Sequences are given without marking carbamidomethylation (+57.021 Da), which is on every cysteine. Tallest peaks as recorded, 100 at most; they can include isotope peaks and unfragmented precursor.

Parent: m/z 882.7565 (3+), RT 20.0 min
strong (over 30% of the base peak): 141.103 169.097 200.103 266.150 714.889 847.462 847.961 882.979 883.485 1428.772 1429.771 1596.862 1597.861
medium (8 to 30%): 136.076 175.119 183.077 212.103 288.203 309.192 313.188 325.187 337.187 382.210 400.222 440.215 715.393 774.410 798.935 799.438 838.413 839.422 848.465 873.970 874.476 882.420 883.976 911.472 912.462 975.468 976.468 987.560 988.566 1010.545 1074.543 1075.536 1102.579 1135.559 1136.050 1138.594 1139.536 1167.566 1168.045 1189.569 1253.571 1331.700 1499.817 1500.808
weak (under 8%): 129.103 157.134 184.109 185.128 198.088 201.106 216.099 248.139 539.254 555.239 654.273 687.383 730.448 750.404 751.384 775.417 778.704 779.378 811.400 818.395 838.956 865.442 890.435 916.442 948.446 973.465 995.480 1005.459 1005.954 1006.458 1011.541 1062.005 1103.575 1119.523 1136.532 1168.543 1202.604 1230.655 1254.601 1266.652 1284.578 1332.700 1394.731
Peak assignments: 175.119 y1 +R; 288.203 y2 +L; 751.384 y6; 838.413 y7 +S; 975.468 y8 +H; 1074.543 y9 +V; 1202.604 y10 +Q; 811.400 y13++ +YQQ; 890.435 y15++ +SA; 1005.459 y17++ +DD; 1062.005 y18++ +L; 1167.566 y20++ +PN; 778.704 y20+++; 200.103 b2 +AQ; 313.188 b3 +L; 948.446 b17++; 687.383 y6-CH4SO; 774.410 y7-CH4SO; 911.472 y8-CH4SO; 1010.545 y9-CH4SO; 973.465 y17-CH4SO++; 183.077 b2-NH3; 325.187 internal-LPN; 440.215 internal-PNLD; 136.076 imm. Y; 201.106 b2 M+1; 775.417 y7-CH4SO M+1; 839.422 y7 M+1; 976.468 y8 M+1; 1005.954 y17++ M+1; 1006.458 y17++ M+2; 1011.541 y9-CH4SO M+1
Top hit: AQLPNLDDSAYQQQVHSSM(+15.99)TQLR
How sure: confident, 99%
Molecular formula: C110H176N34O40S
Theoretical neutral mass: 2645.2504 Da
Error: -1.0 ppm
Bond coverage: 13 of 22
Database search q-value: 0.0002
Protein: Bifunctional aspartokinase/homoserine dehydrogenase (VC_2364, Q9KPK3)
Residues whose order the peaks leave open: A1-Q2, P4-N5, S9-A10, Y11-Q13, S18-Q21
Probable co-eluting peptide: APPAPTKDQELLSEIR/2 at m/z 882.98, with 169.097 b2; 266.150 b3; 337.187 b4; 730.448 y6; 1102.579 y9; 1428.772 y12; 1499.817 y13; 1596.862 y14

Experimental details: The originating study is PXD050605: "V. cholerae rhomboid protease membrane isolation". Species of origin: Vibrio cholerae O1 biovar El Tor str. N16961. Membrane fractions of Vibrio cholerae wild type, a glpG deletion mutant and an rssP insertion mutant were compared by label-free proteomics. The aim was to find proteins that need the rhomboid proteases GlpG or RssP for membrane localization. Sample conditions: strain: N16961; material: membrane fraction; fraction: gel band 10. Protein cleavage by trypsin. Run on Orbitrap Fusion Lumos.